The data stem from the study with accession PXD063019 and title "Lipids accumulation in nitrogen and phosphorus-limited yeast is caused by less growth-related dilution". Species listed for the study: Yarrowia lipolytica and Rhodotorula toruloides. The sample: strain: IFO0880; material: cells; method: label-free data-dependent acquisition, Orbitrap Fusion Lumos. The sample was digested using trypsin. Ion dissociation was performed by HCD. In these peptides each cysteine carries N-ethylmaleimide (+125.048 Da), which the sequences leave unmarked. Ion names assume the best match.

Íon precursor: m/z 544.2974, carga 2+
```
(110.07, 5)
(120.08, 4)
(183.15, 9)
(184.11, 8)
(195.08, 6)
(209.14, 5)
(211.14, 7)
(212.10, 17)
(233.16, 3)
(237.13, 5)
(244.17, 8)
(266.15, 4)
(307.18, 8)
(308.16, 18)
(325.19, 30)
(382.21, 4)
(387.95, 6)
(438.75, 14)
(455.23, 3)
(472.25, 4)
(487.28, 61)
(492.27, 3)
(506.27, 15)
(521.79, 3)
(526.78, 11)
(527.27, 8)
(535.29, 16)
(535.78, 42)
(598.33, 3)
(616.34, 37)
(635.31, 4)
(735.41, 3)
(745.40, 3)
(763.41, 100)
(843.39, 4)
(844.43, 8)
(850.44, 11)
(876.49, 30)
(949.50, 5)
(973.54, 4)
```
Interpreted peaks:
ion	m/z
y2	244.17
y5	616.34
y6	763.41
y6²⁺	382.21
y7	876.49
y7²⁺	438.75
y8	973.54
y8²⁺	487.28
b2	212.10
b3	325.19
b4	472.25
b7	844.43
y5-H2O	598.33
y6-H2O	745.40
b2-NH3	195.08
b3-H2O	307.18
b3-NH3	308.16
b4-NH3	455.23
a2	184.11
prec-H2O²⁺	535.29
prec-NH3²⁺	535.78
internal-PL-CO	183.15
internal-PL	211.14
F immonium	120.08
Proposed peptide: NPLFESRPK
Certainty: 0.99
Other possibilities: n/a
Mods: none; Theoretical neutral mass: 1086.5822 Da; Precursor error: -1.8 ppm; Intensity explained: 82%; Cleavages seen: 5 of 8; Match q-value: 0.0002; Observed mass: 1086.580 Da; Residues whose order the peaks leave open: E5-R7, P8-K9